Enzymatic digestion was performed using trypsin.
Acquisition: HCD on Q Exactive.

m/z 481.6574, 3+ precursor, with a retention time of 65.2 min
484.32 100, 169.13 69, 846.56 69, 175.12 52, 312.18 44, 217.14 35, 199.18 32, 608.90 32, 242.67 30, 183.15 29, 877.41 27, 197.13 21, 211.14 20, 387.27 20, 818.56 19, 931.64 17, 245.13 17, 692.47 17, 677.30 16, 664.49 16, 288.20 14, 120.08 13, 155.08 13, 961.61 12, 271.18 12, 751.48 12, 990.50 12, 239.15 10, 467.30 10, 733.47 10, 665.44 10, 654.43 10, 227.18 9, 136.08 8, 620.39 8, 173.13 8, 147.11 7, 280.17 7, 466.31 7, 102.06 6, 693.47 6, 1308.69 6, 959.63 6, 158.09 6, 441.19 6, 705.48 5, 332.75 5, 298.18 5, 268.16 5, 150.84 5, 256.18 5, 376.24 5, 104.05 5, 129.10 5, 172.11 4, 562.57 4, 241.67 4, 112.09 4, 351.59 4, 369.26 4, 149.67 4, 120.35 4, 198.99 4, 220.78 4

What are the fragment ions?
imm R-NH3: 112.09
int PG: 155.08
y1-NH3+: 158.09
int PV-CO: 169.13
y1+: 175.12
int PL-CO: 183.15
int PV: 197.13
a2+: 199.18
int PL: 211.14
b2+: 227.18
b4++: 241.67
y4++: 242.67
int VR: 256.18
int LPG: 268.16
y2-NH3+: 271.18
y2+: 288.20
y3-H2O+: 369.26
y7++: 376.24
y3+: 387.27
y4-H2O+: 466.31
y4-NH3+: 467.30
y4+: 484.32
y11++: 608.90
y6+: 654.43
a6+: 664.49
y12++: 665.44
b6+: 692.47
y7+: 751.48
a8+: 818.56
b8+: 846.56
a9+: 931.64
b9+: 959.63
y9+: 961.61

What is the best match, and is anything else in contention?
1) LIVRPLPGLPVIR (99%)